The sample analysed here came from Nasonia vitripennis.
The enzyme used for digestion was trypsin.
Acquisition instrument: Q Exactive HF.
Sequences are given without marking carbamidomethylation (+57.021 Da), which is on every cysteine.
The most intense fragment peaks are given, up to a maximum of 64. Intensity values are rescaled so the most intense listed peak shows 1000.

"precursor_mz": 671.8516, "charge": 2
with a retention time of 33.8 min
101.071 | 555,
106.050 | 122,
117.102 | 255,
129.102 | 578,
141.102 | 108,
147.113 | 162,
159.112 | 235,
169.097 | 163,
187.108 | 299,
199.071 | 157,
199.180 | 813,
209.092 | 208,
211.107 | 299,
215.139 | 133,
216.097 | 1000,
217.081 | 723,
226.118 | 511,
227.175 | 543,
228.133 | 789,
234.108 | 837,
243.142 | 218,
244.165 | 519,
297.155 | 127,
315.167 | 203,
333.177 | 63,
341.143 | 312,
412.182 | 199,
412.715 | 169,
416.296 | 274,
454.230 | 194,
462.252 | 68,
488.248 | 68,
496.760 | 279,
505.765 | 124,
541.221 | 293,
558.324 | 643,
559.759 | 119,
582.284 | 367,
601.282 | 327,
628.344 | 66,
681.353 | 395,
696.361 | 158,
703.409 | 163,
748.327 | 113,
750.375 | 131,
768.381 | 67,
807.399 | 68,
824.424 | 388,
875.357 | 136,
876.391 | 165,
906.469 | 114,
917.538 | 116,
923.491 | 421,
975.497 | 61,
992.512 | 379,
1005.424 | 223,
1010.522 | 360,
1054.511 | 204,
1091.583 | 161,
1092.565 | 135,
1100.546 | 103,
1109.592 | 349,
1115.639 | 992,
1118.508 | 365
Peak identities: 106.050 y(1); 234.108 y(2); 333.177 y(3); 1100.546 y(10); 243.142 b(2); 696.361 b(6); 824.424 b(7); 412.715 b(7)++; 923.491 b(8); 462.252 b(8)++; 1010.522 b(9); 505.765 b(9)++; 1109.592 b(10); 216.097 y(2)-H2O; 217.081 y(2)-NH3; 315.167 y(3)-H2O; 226.118 b(2)-NH3; 807.399 b(7)-NH3; 906.469 b(8)-NH3; 992.512 b(9)-H2O; 496.760 b(9)-H2O++; 1091.583 b(10)-H2O; 1092.565 b(10)-NH3; 341.143 PQD internal; 454.230 PQDL internal; 582.284 PQDLQ internal; 681.353 PQDLQV internal; 101.071 Q immonium
Candidate: NKPQDLQVSVQS
Conf.: firm
Mods: none
Elemental formula: C56H95N17O21
Monoisotopic mass: 1341.6888 Da
Precursor error: -0.1 ppm
Explained intensity: 46%
Cleavages seen: 7 of 11
Protein: Rieske domain-containing protein (A0A7M7H9V1)
Protein positions: 533-544
Species: Nasonia vitripennis